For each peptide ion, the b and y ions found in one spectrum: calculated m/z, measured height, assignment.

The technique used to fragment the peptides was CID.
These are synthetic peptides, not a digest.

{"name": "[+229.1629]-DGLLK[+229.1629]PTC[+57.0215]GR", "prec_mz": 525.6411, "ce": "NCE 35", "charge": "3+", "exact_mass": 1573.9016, "msms": [[175.119,3,"y1"],[232.140,2,"y2"],[345.197,22,"b1"],[392.171,2,"y3"],[402.219,8,"b2"],[474.268,13,"y6²⁺"],[493.219,100,"y4"],[515.303,11,"b3"],[530.810,6,"y7²⁺"],[541.852,2,"b6²⁺"],[587.352,6,"y8²⁺"],[590.271,35,"y5"],[592.376,14,"b7²⁺"],[615.863,96,"y9²⁺"],[628.387,11,"b4"],[672.391,14,"b8²⁺"],[700.902,30,"b9²⁺"],[947.529,2,"y6"],[985.645,1,"b5"]]}

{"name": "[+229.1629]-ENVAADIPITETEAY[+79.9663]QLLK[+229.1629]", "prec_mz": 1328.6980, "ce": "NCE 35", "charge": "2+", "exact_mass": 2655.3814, "msms": [[376.276,3,"y1"],[473.256,9,"b2"],[489.360,4,"y2"],[572.324,13,"b3"],[602.444,3,"y3"],[643.361,13,"b4"],[714.398,13,"b5"],[730.502,3,"y4"],[829.425,100,"b6"],[914.489,5,"y13²⁺"],[942.509,67,"b7"],[972.002,1,"y14²⁺"],[973.532,5,"y5"],[1039.562,3,"b8"],[1043.040,1,"y16²⁺"],[1044.569,7,"y6"],[1149.595,1,"y18²⁺"],[1152.646,12,"b9"],[1173.612,1,"y7"],[1253.694,5,"b10"],[1274.660,12,"y8"],[1382.736,4,"b11"],[1483.784,2,"b12"],[1504.750,10,"y10"],[1612.827,3,"b13"],[1617.834,11,"y11"],[1683.864,3,"b14"],[1714.887,52,"y12"],[1827.971,21,"y13"],[1926.894,3,"b15"],[1942.998,5,"y14"]]}

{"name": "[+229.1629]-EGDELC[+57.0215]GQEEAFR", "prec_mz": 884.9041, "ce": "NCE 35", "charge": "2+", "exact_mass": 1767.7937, "msms": [[322.187,1,"y2"],[359.213,14,"b1"],[393.224,16,"y3"],[416.234,6,"b2"],[522.267,20,"y4"],[531.261,100,"b3"],[651.310,6,"y5"],[660.304,30,"b4"],[773.388,25,"b5"],[779.368,3,"y6"],[836.390,20,"y7"],[933.419,20,"b6"],[990.440,5,"b7"],[996.420,19,"y8"],[1109.504,27,"y9"],[1118.499,13,"b8"],[1238.547,87,"y10"],[1247.541,20,"b9"],[1353.574,3,"y11"],[1376.584,22,"b10"],[1410.595,23,"y12"],[1447.621,11,"b11"],[1594.689,14,"b12"]]}

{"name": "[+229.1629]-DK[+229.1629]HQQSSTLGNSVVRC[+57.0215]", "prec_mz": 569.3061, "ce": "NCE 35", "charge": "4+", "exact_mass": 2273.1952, "msms": [[179.048,12,"y1"],[217.613,1,"y3²⁺"],[267.147,5,"y4²⁺"],[310.663,3,"y5²⁺"],[323.196,4,"b4³⁺"],[335.150,22,"y2"],[345.197,15,"b1"],[351.731,3,"b2²⁺"],[365.882,13,"b5³⁺"],[367.684,8,"y6²⁺"],[394.893,15,"b6³⁺"],[396.195,1,"y7²⁺"],[420.261,14,"b3²⁺"],[423.903,12,"b7³⁺"],[434.218,78,"y3"],[452.737,6,"y8²⁺"],[457.586,50,"b8³⁺"],[484.290,18,"b4²⁺"],[495.280,86,"b9³⁺"],[503.261,15,"y9²⁺"],[514.288,79,"b10³⁺"],[524.923,38,"y14³⁺"],[533.286,65,"y4"],[546.777,62,"y10²⁺"],[548.319,88,"b5²⁺"],[552.302,59,"b11³⁺"],[581.313,83,"b12³⁺"],[590.293,6,"y11²⁺"],[591.835,12,"b6²⁺"],[614.335,54,"b13³⁺"],[620.318,33,"y5"],[635.351,27,"b7²⁺"],[644.009,18,"y15³⁺"],[647.358,35,"b14³⁺"],[654.322,10,"y12²⁺"],[685.875,56,"b8²⁺"],[699.392,100,"b15³⁺"],[702.455,13,"b2"],[718.352,8,"y13²⁺"],[734.361,35,"y6"],[742.417,58,"b9²⁺"],[770.928,53,"b10²⁺"],[791.383,49,"y7"],[827.949,19,"b11²⁺"],[871.465,10,"b12²⁺"],[904.467,8,"y8"],[921.000,3,"b13²⁺"],[1005.515,3,"y9"]]}

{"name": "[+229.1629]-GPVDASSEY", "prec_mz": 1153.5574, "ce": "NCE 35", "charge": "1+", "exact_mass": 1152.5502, "msms": [[384.244,1,"b2"],[483.313,11,"b3"],[598.340,100,"b4"],[669.377,18,"b5"],[756.409,20,"b6"],[843.441,14,"b7"],[867.373,6,"y8"],[972.484,59,"b8"]]}

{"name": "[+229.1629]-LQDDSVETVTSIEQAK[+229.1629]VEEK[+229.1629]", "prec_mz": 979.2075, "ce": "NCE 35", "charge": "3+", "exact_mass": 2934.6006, "msms": [[343.254,14,"b1"],[376.276,28,"y1"],[471.313,13,"b2"],[505.318,26,"y2"],[545.847,10,"y5²⁺"],[581.366,10,"y6²⁺"],[586.340,67,"b3"],[634.361,26,"y3"],[645.395,31,"y7²⁺"],[701.367,79,"b4"],[709.916,18,"y8²⁺"],[733.429,37,"y4"],[766.458,13,"y9²⁺"],[788.399,26,"b5"],[809.974,26,"y10²⁺"],[860.498,37,"y11²⁺"],[887.467,33,"b6"],[910.032,10,"y12²⁺"],[960.556,40,"y13²⁺"],[1016.510,38,"b7"],[1025.078,16,"y14²⁺"],[1074.612,16,"y15²⁺"],[1090.687,28,"y5"],[1102.097,32,"b16²⁺"],[1117.557,73,"b8"],[1151.631,33,"b17²⁺"],[1161.724,28,"y6"],[1175.641,100,"y17²⁺"],[1216.152,26,"b18²⁺"],[1216.626,50,"b9"],[1233.155,25,"y18²⁺"],[1280.673,44,"b19²⁺"],[1289.783,31,"y7"],[1297.184,11,"y19²⁺"],[1317.674,9,"b10"],[1404.706,6,"b11"],[1418.826,26,"y8"],[1517.790,2,"b12"],[1531.910,6,"y9"],[1618.942,11,"y10"],[1646.832,12,"b13"],[1719.989,11,"y11"],[1774.891,3,"b14"],[1819.058,2,"y12"],[1845.928,5,"b15"],[1920.105,2,"y13"]]}

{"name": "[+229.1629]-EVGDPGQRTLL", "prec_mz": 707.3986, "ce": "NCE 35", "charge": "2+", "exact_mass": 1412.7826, "msms": [[359.213,2,"b1"],[458.281,2,"b2"],[585.309,1,"b9²⁺"],[630.330,100,"b4"],[641.851,4,"b10²⁺"],[784.404,93,"b6"],[1055.584,1,"y10"]]}

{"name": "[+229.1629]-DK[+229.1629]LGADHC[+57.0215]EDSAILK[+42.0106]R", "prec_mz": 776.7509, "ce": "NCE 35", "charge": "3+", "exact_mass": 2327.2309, "msms": [[345.224,11,"y2"],[351.731,2,"b2²⁺"],[408.273,3,"b3²⁺"],[436.784,5,"b4²⁺"],[458.309,7,"y3"],[472.302,7,"b5²⁺"],[487.269,1,"y8²⁺"],[529.816,100,"b6²⁺"],[567.285,1,"y9²⁺"],[571.393,6,"y4"],[598.345,18,"b7²⁺"],[635.814,14,"y10²⁺"],[642.430,9,"y5"],[678.361,9,"b8²⁺"],[693.328,4,"y11²⁺"],[702.455,4,"b2"],[728.846,4,"y12²⁺"],[729.462,36,"y6"],[742.882,15,"b9²⁺"],[757.357,13,"y13²⁺"],[800.396,33,"b10²⁺"],[815.539,3,"b3"],[843.911,3,"b11²⁺"],[844.489,13,"y7"],[872.561,3,"b4"],[879.430,16,"b12²⁺"],[935.972,12,"b13²⁺"],[943.598,4,"b5"],[973.531,12,"y8"],[992.528,26,"y15²⁺"],[1058.625,13,"b6"],[1077.567,18,"b15²⁺"],[1133.562,14,"y9"],[1195.684,2,"b7"],[1270.621,35,"y10"],[1385.648,2,"y11"]]}